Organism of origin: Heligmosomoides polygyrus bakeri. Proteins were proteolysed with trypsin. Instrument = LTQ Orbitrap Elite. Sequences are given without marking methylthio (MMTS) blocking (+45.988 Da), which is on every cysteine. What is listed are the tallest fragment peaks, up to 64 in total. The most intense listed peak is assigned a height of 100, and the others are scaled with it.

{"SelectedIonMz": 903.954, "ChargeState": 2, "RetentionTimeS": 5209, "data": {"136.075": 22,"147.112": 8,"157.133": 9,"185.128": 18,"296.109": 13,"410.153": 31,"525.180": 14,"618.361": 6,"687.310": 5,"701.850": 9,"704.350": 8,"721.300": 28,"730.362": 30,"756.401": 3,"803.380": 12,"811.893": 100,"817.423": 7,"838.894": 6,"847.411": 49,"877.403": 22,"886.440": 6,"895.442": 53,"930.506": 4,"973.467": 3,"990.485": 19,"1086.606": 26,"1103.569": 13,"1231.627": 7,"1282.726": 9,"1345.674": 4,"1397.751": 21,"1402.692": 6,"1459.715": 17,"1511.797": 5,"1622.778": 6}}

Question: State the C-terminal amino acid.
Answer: Lysine, symbol K.

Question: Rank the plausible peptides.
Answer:
1) IAYGGNQILRPVDNCK, 0.99

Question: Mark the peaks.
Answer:
ion	m/z
y1	147.112
y2	296.109
y3	410.153
y4	525.180
y6	721.300
y7	877.403
y8	990.485
y9	1103.569
y10	1231.627
y11	1345.674
y12	1402.692
y12++	701.850
y13	1459.715
y13++	730.362
y14	1622.778
y14++	811.893
y15++	847.411
b2	185.128
b8	817.423
b9	930.506
b10	1086.606
b12	1282.726
b13	1397.751
b14	1511.797
b14++	756.401
y8-NH3	973.467
y14-NH3++	803.380
y15-NH3++	838.894
b7-NH3	687.310
a2	157.133
parent-NH3++	895.442
immonium Y	136.075

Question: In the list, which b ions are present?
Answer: b2, b8, b9, b10, b12, b13 and b14.

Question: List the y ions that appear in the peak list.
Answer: y1, y2, y3, y4, y6, y7, y8, y9, y10, y11, y12, y13, y14 and y15.